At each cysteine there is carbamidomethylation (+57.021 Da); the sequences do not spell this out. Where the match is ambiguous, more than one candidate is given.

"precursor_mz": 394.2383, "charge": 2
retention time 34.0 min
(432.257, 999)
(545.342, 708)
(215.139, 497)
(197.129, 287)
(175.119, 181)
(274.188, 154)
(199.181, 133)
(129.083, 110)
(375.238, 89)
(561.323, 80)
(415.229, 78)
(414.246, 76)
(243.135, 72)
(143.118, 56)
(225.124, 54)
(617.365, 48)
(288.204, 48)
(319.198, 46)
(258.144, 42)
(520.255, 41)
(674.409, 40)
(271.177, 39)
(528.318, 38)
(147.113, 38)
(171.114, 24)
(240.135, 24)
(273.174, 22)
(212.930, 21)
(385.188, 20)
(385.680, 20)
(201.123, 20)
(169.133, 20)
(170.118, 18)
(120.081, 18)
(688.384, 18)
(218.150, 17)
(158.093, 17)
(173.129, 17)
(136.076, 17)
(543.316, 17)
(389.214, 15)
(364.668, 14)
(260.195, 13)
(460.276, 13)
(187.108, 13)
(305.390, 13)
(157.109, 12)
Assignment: EIIGSIR
Confidence: 99%
Next best: none
Theoretical neutral mass: 786.4600 Da
Mass error: +2.7 ppm
Backbone bonds with an ion: 5 of 6
From protein: Phosphate-specific transport system accessory protein PhoU (phoU, Q57AC1)
Residues: 84-90
Observed mass: 786.462 Da
Peaks accounted for: y1 (175.119), y2 (288.204), y3 (375.238), y4 (432.257), y5 (545.342), y5++ (273.174), b2 (243.135), y1-H2O (157.109), y1-NH3 (158.093), y2-NH3 (271.177), y4-H2O (414.246), y4-NH3 (415.229), y5-NH3 (528.318), b2-H2O (225.124), a2 (215.139), int IG-CO (143.118), int IG (171.114), int SI-CO (173.129), int SI (201.123), int IGS-H2O (240.135), int IGS (258.144)

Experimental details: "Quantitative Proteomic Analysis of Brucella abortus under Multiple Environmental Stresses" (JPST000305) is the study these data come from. Taxonomy: Brucella abortus. Sample conditions: strain: 104-M; material: cells. Proteins were subjected to digestion with trypsin. The mass spectrometer used for acquisition was Q Exactive.